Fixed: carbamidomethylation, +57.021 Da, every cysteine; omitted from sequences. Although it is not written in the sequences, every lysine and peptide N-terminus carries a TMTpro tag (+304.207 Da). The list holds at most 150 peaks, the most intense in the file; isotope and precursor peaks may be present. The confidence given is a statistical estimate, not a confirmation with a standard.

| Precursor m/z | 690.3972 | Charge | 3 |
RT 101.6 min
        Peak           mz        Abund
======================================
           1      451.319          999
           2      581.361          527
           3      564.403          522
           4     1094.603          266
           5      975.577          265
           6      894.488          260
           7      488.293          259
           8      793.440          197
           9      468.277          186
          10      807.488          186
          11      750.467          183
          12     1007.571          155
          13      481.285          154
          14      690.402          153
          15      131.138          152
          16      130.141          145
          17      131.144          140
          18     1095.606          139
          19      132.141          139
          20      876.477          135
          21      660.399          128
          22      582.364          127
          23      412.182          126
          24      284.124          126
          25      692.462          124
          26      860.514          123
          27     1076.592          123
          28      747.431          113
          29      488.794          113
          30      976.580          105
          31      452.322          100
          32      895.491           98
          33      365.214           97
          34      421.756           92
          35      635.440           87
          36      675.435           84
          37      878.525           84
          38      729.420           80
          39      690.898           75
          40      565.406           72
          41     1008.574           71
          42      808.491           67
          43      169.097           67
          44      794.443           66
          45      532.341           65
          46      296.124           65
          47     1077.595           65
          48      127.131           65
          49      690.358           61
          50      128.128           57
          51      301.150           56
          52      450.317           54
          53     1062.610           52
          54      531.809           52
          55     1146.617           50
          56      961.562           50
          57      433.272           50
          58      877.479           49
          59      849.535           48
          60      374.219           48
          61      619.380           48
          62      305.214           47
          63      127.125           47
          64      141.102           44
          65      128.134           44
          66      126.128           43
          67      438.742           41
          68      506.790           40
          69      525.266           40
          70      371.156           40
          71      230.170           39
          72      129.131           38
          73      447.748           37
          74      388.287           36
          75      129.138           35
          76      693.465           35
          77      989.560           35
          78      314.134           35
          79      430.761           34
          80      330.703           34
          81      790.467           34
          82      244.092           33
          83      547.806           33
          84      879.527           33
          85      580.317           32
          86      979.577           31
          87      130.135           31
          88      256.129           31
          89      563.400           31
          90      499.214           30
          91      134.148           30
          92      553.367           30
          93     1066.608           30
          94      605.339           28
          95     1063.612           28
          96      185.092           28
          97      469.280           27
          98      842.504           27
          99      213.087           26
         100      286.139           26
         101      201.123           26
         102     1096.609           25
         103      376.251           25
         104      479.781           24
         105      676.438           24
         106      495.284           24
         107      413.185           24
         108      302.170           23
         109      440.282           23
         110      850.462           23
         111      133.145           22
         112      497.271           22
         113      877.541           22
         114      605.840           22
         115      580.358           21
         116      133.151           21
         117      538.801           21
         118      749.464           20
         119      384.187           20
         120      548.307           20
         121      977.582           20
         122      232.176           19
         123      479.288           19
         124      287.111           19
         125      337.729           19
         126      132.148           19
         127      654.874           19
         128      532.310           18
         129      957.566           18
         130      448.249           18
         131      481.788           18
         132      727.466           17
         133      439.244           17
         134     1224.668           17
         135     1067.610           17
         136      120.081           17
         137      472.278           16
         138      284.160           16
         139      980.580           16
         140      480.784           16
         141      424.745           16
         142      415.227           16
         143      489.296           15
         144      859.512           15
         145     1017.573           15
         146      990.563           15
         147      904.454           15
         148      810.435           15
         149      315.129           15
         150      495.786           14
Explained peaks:
y(1) +K 451.319
y(2) +L 564.403
y(3) +Q 692.462
y(4) +D 807.488
y(5) +A 878.525
y(6) +P 975.577
y(6)^2+ 488.293
y(7) +S 1062.610
y(7)^2+ 531.809
b(1) +Y 468.277
b(2) +L 581.361
b(4) +PD 793.440
b(5) +T 894.488
b(6) +L 1007.571
b(7) +S 1094.603
y(3)-NH3 675.435
y(4)-NH3 790.467
y(5)-H2O 860.514
y(5)-H2O^2+ 430.761
y(6)-H2O 957.566
y(6)-H2O^2+ 479.288
y(6)-NH3^2+ 479.781
b(3)-H2O 660.399
b(5)-H2O 876.477
b(6)-H2O 989.560
b(7)-H2O 1076.592
a(1) 440.282
a(2) 553.367
a(6) 979.577
a(7) 1066.608
internal PA-CO 141.102
internal PA 169.097
internal SP 185.092
internal LS 201.123
internal PD 213.087
internal DQ 244.092
internal SPA 256.129
internal PAD 284.124
internal TLS-H2O 284.160
internal PDT-H2O 296.124
internal TLS 302.170
internal PDT 314.134
internal ADQ 315.129
internal SPAD 371.156
internal PADQ 412.182
internal PADQL 525.266
whole tag 305.214
tag reporter 126.128
tag reporter 127.125
tag reporter 127.131
tag reporter 128.128
tag reporter 128.134
tag reporter 129.131
tag reporter 129.138
tag reporter 130.135
tag reporter 130.141
tag reporter 131.138
tag reporter 131.144
tag reporter 132.141
tag reporter 132.148
tag reporter 133.145
tag reporter 133.151
tag reporter 134.148
internal PADQ isotope 413.185
y(1) isotope 452.322
b(1) isotope 469.280
y(6)^2+ isotope 488.794
y(6)^2+ 2nd isotope 489.296
y(7)^2+ isotope 532.310
y(2) isotope 565.406
b(2) isotope 582.364
y(3)-NH3 isotope 676.438
y(3) isotope 693.465
b(4) isotope 794.443
y(4) isotope 808.491
b(5)-H2O isotope 877.479
y(5) isotope 879.527
b(5) isotope 895.491
y(6) isotope 976.580
y(6) 2nd isotope 977.582
a(6) isotope 980.580
b(6)-H2O isotope 990.563
b(6) isotope 1008.574
y(7) isotope 1063.612
a(7) isotope 1067.610
b(7)-H2O isotope 1077.595
b(7) isotope 1095.606
b(7) 2nd isotope 1096.609
Candidate: YLPDTLSPADQLK
P(correct): 99%
Elemental formula: C82[13C]14H155N17[15N]4O28
Precursor mass error: -0.2 ppm
Bond coverage: 11 of 12
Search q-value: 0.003
Protein's organism: Homo sapiens
Precursor neutral mass: 2068.170 Da
Termini: one end was not made by the enzyme

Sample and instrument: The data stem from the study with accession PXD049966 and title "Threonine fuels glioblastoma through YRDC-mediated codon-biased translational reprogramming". The sample was obtained from Homo sapiens. Sample details: strain: GSC456; material: glioblastoma stem cells; health: glioblastoma; fraction: 04. The digesting enzyme was trypsin. MS instrument: Orbitrap Fusion Lumos | fragmentation: HCD.